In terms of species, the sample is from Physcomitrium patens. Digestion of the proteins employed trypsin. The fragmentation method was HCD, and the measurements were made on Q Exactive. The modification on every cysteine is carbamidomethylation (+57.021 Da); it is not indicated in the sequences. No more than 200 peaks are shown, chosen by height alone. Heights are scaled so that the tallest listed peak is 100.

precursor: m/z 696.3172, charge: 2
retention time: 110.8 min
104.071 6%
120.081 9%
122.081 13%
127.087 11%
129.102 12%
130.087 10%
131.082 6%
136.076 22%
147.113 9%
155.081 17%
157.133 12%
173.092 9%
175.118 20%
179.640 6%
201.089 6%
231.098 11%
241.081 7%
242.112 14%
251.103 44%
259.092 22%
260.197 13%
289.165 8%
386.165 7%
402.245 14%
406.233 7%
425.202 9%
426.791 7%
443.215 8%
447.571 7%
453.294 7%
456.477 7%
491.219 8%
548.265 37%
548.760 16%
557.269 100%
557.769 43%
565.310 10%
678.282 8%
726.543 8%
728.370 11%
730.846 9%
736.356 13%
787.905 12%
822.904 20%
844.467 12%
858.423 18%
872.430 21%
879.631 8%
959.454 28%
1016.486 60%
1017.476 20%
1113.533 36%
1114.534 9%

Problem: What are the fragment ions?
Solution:
mz,ion
127.087,int. PG-CO
136.076,Imm-Y
155.081,int. PG
175.118,y1
242.112,int. PGS
251.103,a2
289.165,y2
386.165,int. PGSGS
402.245,y3
548.265,y10-H2O 2+
548.760,y10-NH3 2+
557.269,y10 2+
557.769,y10 2+ iso1
565.310,y4
728.370,y5
872.430,y7
959.454,y8
1016.486,y9
1113.533,y10
1114.534,y10 iso1

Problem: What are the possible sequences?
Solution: DYPGSGSYYLNR
Chance of being right: 99%

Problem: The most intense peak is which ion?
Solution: At m/z 557.269 the ion is y10 2+, which denotes the last 10 residues (PGSGSYYLNR), charge 2+.

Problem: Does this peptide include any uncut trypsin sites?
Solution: No site was missed.

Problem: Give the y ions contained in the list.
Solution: y1, y2, y3, y4, y5, y7, y8, y9 and y10.